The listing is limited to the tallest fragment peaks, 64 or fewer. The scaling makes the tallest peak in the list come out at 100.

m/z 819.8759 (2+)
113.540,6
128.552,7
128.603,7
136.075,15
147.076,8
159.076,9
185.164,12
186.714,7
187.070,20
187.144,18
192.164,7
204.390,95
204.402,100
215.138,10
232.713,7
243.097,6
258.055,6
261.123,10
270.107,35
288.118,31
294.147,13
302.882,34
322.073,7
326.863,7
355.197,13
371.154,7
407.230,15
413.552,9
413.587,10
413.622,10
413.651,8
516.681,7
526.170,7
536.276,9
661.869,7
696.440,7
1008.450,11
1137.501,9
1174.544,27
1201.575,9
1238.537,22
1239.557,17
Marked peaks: [(294.147, "y2"), (407.230, "y3"), (536.276, "y4"), (1008.450, "y8"), (1137.501, "y9"), (1238.537, "y10"), (187.070, "b2"), (288.118, "b3"), (1174.544, "y10-CH4SO"), (270.107, "b3-H2O"), (159.076, "a2")]
First choice: GETITEDDIEELM(ox)K (confidence 99%)
Modified residues: oxidation on M13 | Calculated mass: 1637.7342 Da | Share of listed intensity explained: 30% | Protein: Troponin C, slow skeletal and cardiac muscles (Tnnc1, P19123) | Observed mass: 1637.737 Da | Termini: one end was not made by the enzyme

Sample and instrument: organism=Mus musculus. Recorded for this sample: genotype: wild type; treatment: anti-MCCA antibody pull-down. The peptides come from proteins digested with trypsin. The mass spectrometer used was Q Exactive, with HCD as the fragmentation method.